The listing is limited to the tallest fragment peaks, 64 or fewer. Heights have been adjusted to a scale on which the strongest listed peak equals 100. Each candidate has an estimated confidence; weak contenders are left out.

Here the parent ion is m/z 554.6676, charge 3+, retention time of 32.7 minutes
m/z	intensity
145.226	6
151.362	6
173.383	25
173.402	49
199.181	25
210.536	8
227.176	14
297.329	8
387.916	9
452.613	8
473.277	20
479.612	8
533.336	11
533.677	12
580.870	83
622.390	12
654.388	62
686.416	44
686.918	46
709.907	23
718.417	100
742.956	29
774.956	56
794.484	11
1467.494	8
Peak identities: 199.181 a2, 227.176 b2, 533.336 prec-CH4SO+++, 580.870 y10++, 622.390 y11-CH4SO++, 654.388 y11++, 686.416 y12-CH4SO++, 686.918 y12-CH4SO++ 13C, 709.907 y12-NH3++, 718.417 y12++, 742.956 y13-CH4SO++, 774.956 y13++, 794.484 y7
ID: ILQM(+15.99)PLRPPVVNIR
P(correct): 90%
Alternatives: n/a
Formula: C75H132N22O18S
Explained intensity: 76%
Bonds covered: 5 of 13
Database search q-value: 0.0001
Protein: FtsX-like permease family protein (FEAC_14960, A0A0D8FUV1)
Position in protein: 249-262
Protein's organism: Ferrimicrobium acidiphilum
Precursor neutral mass: 1660.981 Da
Order not shown by the fragments: P5-R7, P8-R14

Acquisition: Source species: Ferrimicrobium acidiphilum DSM 19497. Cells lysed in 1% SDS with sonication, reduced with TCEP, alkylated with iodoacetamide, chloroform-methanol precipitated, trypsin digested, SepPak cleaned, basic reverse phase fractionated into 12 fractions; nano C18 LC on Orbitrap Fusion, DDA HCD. Sample conditions: run type: fraction series; strain: DSM 19497; material: cells; fraction: basic reverse phase fraction 06. The sample was digested using trypsin. Instrument used: Orbitrap Fusion. Fragmentation used: HCD.